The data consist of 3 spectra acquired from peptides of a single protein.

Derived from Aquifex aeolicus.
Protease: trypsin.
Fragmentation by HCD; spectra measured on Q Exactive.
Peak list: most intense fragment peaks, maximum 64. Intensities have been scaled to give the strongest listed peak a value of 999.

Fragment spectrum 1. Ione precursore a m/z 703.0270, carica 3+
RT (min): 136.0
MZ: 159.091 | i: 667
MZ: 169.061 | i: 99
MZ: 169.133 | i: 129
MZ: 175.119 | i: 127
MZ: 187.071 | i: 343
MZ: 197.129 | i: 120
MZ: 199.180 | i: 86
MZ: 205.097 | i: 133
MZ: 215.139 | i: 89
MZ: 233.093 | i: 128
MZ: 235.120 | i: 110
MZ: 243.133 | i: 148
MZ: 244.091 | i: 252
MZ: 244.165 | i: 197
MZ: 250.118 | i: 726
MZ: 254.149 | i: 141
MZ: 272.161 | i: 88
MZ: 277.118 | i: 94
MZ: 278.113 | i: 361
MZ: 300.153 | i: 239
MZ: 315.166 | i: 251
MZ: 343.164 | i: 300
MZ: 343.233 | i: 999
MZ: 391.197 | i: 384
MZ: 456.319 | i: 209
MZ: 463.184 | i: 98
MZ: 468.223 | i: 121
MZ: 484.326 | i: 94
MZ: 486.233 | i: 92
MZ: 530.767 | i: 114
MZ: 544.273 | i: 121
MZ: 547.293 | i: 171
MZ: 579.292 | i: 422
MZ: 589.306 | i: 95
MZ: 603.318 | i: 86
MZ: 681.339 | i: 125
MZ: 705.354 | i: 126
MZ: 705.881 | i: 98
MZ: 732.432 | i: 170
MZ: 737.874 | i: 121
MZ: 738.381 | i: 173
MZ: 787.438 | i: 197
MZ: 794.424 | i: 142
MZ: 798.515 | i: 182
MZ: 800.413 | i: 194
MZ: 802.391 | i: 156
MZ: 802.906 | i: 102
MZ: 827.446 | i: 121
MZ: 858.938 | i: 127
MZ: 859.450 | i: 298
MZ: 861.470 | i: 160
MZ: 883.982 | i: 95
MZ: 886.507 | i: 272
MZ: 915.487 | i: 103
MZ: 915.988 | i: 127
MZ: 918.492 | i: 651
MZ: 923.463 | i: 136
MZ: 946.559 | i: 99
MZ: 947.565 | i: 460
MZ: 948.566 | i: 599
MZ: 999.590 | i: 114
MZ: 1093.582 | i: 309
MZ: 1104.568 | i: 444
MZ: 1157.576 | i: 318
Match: NYLLELGFPHEYM[+15.9949]PVLR - 99%
Fragment assignments: y1 = 175.119, y4 = 484.326, y6 = 794.424, y7 = 923.463, y8^2 = 530.767, y9 = 1157.576, y9^2 = 579.292, y11^2 = 681.339, y12^2 = 737.874, y13^2 = 802.391, y14^2 = 858.938, y15^2 = 915.487, b2 = 278.113, b3 = 391.197, y9-CH4SO = 1093.582, y9-CH4SO^2 = 547.293, y12-CH4SO^2 = 705.881, a2 = 250.118, int. ELG = 300.153, y12^2+i = 738.381, y15^2+i = 915.988

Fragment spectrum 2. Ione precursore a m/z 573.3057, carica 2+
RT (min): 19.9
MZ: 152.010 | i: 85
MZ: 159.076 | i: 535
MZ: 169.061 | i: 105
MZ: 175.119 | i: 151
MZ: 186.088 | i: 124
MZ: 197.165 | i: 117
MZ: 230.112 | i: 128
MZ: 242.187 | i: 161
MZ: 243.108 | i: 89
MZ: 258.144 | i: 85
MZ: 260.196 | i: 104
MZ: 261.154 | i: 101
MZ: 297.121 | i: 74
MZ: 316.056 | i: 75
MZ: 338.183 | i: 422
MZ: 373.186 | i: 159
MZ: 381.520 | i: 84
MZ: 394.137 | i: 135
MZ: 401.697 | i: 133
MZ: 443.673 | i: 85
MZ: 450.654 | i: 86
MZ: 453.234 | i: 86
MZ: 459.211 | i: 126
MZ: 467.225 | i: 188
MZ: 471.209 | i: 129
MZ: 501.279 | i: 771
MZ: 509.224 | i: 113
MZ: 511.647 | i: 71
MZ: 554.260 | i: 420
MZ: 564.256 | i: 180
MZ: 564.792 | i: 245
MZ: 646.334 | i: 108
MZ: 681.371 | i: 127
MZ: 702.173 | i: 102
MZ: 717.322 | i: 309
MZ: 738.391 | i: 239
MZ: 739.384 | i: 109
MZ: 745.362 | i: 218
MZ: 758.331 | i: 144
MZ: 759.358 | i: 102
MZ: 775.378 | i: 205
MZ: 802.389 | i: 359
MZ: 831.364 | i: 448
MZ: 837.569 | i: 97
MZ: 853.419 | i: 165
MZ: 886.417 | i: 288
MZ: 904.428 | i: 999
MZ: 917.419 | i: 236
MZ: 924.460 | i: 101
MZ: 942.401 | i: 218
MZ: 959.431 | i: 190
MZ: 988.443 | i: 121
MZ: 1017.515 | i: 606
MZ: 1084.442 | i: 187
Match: KLEEEEQIK - 99%
Fragment assignments: y2 = 260.196, y5 = 646.334, y6 = 775.378, y7 = 904.428, y8 = 1017.515, b2 = 242.187, b7 = 886.417, prec-NH3^2 = 564.792

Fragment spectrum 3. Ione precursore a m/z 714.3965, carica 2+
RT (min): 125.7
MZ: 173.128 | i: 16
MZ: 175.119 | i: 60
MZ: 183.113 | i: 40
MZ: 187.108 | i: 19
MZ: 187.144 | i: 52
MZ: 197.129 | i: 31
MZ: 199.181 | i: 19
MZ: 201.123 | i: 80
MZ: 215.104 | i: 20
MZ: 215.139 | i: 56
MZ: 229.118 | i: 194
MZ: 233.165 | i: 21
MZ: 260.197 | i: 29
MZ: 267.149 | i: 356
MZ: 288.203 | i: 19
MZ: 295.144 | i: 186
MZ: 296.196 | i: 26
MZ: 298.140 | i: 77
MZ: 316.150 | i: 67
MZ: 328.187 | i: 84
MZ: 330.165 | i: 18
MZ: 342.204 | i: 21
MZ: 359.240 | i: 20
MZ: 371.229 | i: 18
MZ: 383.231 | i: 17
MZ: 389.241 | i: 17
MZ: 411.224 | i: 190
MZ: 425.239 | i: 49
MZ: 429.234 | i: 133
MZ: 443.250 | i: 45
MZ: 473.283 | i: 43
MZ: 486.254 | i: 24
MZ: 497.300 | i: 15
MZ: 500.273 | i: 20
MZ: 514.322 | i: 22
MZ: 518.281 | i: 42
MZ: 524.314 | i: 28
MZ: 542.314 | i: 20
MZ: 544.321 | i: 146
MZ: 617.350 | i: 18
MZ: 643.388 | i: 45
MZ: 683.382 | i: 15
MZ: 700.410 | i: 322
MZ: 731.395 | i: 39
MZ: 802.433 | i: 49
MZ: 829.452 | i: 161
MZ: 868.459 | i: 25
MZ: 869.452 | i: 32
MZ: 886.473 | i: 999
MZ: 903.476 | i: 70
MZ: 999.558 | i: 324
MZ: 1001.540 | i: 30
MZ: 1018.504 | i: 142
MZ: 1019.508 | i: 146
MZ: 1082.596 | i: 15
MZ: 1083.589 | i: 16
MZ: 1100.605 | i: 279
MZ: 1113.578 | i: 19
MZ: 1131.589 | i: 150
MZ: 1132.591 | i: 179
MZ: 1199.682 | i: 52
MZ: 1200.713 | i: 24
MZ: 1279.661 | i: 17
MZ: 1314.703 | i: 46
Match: IDVTLGEGVANALR - 99%
Fragment assignments: y1 = 175.119, y2 = 288.203, y3 = 359.240, y4 = 473.283, y5 = 544.321, y6 = 643.388, y7 = 700.410, y8 = 829.452, y9 = 886.473, y10 = 999.558, y11 = 1100.605, y12 = 1199.682, y13 = 1314.703, b2 = 229.118, b3 = 328.187, b4 = 429.234, b5 = 542.314, y7-NH3 = 683.382, y9-H2O = 868.459, y9-NH3 = 869.452, y11-H2O = 1082.596, y11-NH3 = 1083.589, b4-H2O = 411.224, a2 = 201.123, a5 = 514.322, int. DV-CO = 187.108, int. TL-CO = 187.144, int. TL-H2O = 197.129, int. DV = 215.104, int. TL = 215.139, int. DVT-H2O = 298.140, int. DVT = 316.150, int. VTLG = 371.229
Probably co-isolated: FFLDTANVEEIK [z=2] - y2 = 260.197, b2 = 295.144, y3 = 389.241, y4 = 518.281, y5 = 617.350, y6 = 731.395, y7 = 802.433, y8 = 903.476, y9 = 1018.504, y10 = 1131.589

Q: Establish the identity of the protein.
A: Succinyl-CoA ligase beta subunit (sucC1, O67330).

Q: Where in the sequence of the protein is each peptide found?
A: NYLLELGFPHEYMPVLR (152-168), IDVTLGEGVANALR (332-345), KLEEEEQIK (413-421).

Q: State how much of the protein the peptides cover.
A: 40 of its 436 residues (9%).